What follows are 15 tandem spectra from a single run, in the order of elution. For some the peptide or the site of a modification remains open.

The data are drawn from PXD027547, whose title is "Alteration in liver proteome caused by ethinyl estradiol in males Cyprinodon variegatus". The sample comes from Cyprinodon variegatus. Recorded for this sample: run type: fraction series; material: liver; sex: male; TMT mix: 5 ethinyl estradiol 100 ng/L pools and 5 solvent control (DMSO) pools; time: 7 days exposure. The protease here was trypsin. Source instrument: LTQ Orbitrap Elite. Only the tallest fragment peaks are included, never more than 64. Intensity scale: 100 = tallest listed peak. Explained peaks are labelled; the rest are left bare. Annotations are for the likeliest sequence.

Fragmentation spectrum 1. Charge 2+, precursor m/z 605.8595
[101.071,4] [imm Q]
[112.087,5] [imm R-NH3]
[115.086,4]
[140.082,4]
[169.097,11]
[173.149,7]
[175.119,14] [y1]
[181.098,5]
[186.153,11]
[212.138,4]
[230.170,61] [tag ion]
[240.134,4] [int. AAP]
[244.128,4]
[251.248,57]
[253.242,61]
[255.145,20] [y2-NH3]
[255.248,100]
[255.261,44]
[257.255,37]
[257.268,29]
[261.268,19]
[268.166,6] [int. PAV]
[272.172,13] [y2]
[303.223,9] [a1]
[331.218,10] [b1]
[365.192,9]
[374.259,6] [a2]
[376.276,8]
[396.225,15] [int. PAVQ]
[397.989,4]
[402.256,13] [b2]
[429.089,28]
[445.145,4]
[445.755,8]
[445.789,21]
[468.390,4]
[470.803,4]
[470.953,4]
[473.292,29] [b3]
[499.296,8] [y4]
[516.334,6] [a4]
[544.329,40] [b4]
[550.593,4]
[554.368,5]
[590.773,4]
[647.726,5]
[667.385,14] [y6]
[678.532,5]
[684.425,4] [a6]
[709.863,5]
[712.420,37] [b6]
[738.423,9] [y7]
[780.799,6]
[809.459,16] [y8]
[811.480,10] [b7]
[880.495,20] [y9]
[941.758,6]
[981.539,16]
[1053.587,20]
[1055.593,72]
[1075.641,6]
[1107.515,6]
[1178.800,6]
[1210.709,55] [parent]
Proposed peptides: {"(tmt)-TAAAPAVQPR": "99%"}
Backbone bonds with an ion: 8 of 9 | Termini: one end was not made by the enzyme

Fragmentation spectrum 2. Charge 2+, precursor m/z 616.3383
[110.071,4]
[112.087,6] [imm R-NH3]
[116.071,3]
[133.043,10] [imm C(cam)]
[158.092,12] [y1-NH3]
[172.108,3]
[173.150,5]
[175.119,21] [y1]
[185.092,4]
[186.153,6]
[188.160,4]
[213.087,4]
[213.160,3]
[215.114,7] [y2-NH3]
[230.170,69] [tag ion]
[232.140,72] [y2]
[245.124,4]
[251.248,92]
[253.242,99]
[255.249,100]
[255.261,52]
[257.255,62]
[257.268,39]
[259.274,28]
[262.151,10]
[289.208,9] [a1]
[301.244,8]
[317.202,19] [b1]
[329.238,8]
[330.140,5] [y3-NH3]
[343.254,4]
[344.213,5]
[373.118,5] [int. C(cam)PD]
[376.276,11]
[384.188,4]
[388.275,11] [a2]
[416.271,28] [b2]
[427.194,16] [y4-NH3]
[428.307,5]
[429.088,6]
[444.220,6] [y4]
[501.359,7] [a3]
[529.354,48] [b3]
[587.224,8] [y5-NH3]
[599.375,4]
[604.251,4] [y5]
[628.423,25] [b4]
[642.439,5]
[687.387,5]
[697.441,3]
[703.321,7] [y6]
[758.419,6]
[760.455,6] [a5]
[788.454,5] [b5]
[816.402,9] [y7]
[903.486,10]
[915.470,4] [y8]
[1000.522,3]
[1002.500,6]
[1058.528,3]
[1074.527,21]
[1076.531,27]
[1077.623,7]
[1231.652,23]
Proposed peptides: {"(tmt)-SVLVC(cam)PDGR": "99%"}
Backbone bonds with an ion: 7 of 8 | Termini: one end was not made by the enzyme

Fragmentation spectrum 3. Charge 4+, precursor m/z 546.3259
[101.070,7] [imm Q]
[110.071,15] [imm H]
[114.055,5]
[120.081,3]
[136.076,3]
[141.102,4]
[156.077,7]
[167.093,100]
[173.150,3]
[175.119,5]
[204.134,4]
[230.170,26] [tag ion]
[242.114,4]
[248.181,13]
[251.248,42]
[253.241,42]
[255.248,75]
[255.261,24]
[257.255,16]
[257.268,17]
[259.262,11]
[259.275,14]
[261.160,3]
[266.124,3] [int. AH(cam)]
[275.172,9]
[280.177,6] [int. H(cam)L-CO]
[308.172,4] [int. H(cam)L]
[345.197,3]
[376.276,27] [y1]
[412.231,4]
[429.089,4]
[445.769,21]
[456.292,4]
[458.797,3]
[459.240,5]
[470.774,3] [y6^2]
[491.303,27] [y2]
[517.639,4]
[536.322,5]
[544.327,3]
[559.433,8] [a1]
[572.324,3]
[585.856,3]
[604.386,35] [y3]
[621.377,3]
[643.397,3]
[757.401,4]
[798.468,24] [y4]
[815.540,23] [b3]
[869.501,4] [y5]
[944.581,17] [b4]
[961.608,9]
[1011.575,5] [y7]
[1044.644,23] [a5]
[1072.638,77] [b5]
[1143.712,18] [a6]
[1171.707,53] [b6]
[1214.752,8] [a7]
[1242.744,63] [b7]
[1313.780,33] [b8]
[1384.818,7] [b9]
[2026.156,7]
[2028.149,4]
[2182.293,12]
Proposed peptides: {"(tmt)-K(tmt)LDEQVAAAH(cam)LDK(tmt)": "90%"}
Backbone bonds with an ion: 10 of 12

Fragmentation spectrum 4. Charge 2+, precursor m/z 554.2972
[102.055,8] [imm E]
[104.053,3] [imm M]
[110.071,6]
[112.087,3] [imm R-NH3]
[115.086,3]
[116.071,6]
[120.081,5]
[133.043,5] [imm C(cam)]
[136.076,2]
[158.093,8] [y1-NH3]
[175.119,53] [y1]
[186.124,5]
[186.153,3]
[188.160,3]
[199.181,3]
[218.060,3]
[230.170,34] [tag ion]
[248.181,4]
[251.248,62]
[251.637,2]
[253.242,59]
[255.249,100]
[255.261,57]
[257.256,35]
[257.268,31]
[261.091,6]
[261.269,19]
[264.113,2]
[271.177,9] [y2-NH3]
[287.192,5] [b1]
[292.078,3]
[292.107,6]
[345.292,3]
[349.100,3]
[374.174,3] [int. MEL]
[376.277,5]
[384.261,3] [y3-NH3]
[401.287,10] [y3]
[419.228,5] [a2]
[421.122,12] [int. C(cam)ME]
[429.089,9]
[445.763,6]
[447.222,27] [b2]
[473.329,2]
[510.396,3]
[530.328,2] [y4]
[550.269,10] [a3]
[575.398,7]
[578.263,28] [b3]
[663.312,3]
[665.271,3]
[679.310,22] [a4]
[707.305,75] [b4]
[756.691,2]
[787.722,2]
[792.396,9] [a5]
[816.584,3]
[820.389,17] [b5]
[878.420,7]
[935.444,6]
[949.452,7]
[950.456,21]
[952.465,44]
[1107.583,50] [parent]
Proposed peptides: {"(tmt)-GC(cam)MELIR": "99%"}
Backbone bonds with an ion: 6 of 6 | Termini: one end was not made by the enzyme

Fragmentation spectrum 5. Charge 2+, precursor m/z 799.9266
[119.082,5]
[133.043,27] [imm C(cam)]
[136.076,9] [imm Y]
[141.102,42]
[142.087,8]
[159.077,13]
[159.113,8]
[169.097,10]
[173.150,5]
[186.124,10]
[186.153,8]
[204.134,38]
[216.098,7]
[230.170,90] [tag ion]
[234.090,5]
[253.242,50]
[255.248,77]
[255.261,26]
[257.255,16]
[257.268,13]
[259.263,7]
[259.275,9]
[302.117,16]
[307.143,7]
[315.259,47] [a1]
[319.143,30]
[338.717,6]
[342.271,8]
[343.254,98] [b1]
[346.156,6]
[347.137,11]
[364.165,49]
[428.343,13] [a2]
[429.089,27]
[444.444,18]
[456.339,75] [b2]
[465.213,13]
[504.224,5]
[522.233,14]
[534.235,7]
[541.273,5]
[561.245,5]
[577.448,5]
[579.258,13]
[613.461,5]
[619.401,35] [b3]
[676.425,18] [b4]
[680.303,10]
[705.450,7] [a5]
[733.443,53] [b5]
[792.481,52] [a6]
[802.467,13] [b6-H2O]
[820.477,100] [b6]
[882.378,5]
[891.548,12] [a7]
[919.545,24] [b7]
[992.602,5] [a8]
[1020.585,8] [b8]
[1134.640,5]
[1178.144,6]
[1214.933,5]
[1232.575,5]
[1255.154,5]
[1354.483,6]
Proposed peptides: {"(tmt)-IIYGGSVTGANC(cam)R selected as M+2": "99%"}
Backbone bonds with an ion: 8 of 12

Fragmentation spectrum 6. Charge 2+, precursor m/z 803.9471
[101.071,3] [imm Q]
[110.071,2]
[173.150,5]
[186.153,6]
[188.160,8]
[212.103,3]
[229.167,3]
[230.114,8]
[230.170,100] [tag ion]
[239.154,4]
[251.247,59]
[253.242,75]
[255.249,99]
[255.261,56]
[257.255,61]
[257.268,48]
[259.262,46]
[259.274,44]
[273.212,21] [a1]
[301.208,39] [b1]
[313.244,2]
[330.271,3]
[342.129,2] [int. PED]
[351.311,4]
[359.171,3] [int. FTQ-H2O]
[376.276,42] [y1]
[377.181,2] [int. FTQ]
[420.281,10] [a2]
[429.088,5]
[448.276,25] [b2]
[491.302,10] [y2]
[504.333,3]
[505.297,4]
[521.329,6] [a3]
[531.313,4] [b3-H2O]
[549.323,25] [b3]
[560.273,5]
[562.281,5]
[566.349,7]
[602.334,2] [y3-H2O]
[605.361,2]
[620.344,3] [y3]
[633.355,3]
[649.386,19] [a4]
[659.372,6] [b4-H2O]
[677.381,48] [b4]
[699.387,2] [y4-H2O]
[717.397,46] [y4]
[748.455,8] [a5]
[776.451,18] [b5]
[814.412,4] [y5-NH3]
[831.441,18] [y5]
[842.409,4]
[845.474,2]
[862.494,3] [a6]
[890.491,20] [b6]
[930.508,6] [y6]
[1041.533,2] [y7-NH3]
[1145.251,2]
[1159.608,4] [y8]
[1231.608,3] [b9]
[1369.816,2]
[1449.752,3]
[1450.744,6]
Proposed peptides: {"(tmt)-AFTQVNPEDK(tmt)": "99%"}
Backbone bonds with an ion: 9 of 9 | Termini: one end was not made by the enzyme

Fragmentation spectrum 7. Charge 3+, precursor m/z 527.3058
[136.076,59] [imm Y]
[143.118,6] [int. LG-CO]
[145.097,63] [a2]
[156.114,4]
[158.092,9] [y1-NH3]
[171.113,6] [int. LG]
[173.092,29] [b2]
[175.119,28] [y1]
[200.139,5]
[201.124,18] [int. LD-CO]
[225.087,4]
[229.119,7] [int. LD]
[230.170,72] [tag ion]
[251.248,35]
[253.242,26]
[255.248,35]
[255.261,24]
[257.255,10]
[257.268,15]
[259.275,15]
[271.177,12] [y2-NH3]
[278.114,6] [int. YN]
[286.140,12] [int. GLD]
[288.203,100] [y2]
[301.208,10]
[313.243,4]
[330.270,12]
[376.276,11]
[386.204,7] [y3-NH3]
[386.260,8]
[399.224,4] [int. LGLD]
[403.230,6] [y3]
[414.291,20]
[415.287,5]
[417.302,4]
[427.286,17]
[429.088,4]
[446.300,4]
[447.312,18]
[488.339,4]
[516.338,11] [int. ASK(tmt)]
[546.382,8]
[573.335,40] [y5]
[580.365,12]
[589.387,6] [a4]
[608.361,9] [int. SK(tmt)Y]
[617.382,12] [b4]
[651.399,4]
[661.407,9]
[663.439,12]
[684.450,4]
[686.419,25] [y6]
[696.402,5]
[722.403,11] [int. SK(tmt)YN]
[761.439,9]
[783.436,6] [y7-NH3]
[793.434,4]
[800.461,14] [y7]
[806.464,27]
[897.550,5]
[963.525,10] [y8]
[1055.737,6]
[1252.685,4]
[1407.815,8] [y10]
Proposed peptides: {"TASK(tmt)YNLGLDLR": "99%"}
Backbone bonds with an ion: 8 of 11

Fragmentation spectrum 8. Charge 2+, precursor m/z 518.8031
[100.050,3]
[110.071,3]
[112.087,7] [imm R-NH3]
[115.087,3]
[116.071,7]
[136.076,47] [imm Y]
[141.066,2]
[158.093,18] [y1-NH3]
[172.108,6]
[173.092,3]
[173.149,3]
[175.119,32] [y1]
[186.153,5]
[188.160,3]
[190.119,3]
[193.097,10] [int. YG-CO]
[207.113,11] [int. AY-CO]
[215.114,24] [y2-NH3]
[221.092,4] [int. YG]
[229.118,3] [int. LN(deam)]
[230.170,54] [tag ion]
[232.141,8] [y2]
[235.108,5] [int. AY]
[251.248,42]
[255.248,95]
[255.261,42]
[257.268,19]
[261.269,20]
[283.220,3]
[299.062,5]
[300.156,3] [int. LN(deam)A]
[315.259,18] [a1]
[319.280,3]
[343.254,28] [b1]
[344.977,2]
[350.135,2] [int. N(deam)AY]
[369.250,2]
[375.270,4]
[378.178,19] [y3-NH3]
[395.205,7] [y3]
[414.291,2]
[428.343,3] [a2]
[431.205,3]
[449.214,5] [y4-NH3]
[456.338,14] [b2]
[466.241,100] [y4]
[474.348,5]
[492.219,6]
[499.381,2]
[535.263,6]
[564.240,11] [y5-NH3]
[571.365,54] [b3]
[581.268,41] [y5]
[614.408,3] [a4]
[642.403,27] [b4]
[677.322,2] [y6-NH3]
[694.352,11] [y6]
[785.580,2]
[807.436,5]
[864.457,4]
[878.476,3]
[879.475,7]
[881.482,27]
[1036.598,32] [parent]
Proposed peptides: {"(tmt)-LLN(deam)AYGR": "99%"}
Backbone bonds with an ion: 6 of 6

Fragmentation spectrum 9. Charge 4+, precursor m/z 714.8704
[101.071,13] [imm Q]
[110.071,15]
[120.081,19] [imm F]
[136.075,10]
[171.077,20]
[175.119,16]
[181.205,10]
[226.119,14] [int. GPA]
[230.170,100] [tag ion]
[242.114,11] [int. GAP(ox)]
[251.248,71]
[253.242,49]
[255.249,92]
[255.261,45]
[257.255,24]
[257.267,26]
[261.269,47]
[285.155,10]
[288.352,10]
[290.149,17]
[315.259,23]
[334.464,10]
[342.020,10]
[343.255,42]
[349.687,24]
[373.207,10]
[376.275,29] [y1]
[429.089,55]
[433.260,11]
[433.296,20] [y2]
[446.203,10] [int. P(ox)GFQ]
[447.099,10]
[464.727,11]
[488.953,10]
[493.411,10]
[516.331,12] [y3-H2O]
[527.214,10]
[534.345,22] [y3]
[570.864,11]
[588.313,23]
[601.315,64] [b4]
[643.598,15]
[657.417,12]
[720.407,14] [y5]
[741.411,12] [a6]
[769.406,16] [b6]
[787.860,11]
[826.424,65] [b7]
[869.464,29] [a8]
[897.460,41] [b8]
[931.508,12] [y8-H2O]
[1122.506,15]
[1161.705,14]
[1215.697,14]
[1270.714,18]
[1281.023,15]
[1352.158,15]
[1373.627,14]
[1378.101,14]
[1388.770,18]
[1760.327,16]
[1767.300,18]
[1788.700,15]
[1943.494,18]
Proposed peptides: {"(tmt)-GEQGPAGAP(ox)GFQGLP(ox)GPQGATGETGK(tmt)": "30%", "another sequence or form": "70%"}

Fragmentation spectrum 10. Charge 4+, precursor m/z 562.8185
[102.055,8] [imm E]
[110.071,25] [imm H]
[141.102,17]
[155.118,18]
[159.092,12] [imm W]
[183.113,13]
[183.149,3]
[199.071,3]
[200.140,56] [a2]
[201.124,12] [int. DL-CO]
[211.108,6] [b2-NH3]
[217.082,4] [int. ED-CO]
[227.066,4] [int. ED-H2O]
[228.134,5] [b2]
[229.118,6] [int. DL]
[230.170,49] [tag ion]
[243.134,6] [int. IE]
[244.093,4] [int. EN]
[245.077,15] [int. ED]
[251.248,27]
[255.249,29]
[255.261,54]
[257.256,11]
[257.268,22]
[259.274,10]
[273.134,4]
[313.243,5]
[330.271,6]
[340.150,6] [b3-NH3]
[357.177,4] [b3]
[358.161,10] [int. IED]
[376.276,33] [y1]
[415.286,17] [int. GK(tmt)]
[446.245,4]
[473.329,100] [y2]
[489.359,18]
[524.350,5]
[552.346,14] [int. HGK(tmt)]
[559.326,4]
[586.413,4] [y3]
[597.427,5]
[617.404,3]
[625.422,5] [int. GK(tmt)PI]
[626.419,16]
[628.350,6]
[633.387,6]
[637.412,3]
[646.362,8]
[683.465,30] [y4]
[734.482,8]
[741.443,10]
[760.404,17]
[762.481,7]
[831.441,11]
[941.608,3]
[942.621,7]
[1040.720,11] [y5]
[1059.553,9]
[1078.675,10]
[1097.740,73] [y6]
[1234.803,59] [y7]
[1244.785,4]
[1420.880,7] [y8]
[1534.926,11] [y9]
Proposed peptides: {"NIEDLENWHGK(tmt)PIPK(tmt)": "99%"}
Backbone bonds with an ion: 11 of 14

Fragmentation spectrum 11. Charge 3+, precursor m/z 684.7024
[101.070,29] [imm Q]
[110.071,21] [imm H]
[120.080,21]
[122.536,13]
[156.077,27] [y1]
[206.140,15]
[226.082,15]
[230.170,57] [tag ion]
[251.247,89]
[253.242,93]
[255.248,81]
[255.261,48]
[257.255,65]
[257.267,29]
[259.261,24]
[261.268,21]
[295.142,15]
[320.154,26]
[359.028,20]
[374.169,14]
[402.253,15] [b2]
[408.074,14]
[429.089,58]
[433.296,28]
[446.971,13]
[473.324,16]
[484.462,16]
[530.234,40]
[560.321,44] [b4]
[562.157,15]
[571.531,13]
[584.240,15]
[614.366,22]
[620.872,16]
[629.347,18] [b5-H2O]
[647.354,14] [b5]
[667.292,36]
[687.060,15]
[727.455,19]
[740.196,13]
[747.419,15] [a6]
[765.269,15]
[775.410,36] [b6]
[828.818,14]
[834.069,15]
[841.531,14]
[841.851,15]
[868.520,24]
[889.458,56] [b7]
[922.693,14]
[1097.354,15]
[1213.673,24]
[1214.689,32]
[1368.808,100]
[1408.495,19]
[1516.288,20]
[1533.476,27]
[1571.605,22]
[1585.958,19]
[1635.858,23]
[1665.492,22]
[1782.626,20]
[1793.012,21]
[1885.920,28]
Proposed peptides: {"(tmt)-ATTGSQNILDIQPTNIH": "65%", "another sequence or form": "35%"}

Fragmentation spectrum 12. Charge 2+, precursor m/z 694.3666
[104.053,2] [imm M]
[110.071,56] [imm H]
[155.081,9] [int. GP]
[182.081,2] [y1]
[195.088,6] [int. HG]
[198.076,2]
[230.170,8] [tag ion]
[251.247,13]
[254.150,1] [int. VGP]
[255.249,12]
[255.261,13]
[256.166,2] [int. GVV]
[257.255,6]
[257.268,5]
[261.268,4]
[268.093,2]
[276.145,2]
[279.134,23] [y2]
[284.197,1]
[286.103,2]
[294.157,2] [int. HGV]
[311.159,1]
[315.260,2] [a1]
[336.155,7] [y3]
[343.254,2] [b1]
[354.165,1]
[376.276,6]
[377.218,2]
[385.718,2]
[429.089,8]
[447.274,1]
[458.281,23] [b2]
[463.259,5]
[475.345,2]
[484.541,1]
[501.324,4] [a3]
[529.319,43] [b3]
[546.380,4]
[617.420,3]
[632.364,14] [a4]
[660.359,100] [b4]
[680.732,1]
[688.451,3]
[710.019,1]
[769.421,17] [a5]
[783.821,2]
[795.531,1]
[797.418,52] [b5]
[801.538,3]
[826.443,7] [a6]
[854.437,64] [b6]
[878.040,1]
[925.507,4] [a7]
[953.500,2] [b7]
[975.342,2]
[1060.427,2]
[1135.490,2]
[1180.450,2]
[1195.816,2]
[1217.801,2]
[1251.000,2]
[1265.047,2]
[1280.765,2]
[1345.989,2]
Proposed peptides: {"(tmt)-LDAMHGVVGPY": "99%"}
Backbone bonds with an ion: 10 of 10 | Termini: one end was not made by the enzyme

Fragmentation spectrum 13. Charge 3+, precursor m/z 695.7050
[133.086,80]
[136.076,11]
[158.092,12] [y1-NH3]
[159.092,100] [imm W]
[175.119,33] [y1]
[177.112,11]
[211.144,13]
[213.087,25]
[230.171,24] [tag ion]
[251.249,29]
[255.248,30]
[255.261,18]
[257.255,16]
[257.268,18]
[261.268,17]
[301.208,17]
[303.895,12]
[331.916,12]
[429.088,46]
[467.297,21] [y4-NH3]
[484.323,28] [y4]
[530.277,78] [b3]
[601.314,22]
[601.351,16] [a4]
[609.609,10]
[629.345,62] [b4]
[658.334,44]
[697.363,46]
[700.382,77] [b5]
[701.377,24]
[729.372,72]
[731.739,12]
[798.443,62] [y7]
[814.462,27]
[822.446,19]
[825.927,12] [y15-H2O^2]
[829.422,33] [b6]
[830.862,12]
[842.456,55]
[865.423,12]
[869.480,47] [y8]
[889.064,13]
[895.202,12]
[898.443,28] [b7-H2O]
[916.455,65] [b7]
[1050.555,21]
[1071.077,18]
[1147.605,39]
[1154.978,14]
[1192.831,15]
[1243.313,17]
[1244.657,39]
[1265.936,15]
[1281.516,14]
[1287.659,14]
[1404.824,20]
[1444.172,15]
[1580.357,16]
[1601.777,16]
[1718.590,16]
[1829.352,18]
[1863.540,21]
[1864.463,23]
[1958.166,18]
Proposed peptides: {"(tmt)-DANVAESWLAGQEPLVR selected as M+1": "99%"}
Backbone bonds with an ion: 9 of 16

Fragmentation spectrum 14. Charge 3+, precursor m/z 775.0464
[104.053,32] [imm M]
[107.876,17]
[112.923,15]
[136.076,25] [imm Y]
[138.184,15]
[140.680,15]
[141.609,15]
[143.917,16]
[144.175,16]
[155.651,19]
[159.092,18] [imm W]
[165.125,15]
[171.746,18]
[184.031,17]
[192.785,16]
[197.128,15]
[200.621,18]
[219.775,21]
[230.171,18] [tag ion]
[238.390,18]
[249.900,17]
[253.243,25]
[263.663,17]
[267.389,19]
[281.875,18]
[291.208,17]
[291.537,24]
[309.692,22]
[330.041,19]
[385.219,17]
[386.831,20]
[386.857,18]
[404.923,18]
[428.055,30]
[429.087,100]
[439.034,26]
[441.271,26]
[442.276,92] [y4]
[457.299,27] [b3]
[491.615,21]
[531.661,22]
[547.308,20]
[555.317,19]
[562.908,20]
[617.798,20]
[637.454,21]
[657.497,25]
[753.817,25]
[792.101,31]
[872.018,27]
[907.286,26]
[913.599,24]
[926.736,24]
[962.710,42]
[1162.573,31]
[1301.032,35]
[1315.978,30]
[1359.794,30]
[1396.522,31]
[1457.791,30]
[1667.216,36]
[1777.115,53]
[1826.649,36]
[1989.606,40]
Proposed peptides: {"(tmt)-GIGMWN(deam)GNILDYSDDPVAR": "25%", "(tmt)-GIGMWNGN(deam)ILDYSDDPVAR": "5%", "another sequence or form": "70%"}

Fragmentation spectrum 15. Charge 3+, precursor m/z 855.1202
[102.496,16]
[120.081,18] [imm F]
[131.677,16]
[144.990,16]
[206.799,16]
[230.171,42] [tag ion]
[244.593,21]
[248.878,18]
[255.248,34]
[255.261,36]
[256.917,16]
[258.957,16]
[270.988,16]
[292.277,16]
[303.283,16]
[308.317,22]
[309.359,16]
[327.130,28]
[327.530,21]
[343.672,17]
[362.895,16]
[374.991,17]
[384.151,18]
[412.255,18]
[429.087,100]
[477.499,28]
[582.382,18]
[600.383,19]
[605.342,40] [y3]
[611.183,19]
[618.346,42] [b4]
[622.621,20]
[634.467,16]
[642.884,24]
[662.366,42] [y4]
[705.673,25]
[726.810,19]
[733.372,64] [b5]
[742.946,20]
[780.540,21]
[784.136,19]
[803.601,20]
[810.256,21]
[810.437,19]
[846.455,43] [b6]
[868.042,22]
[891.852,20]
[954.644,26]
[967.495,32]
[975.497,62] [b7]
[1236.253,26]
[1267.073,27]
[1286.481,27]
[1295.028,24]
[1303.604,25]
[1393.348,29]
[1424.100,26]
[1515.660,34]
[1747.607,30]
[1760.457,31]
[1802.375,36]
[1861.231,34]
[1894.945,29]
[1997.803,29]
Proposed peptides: {"(tmt)-GMSLN(deam)LEPDNVGVVVFGNDK(tmt)": "75%", "another sequence or form": "25%"}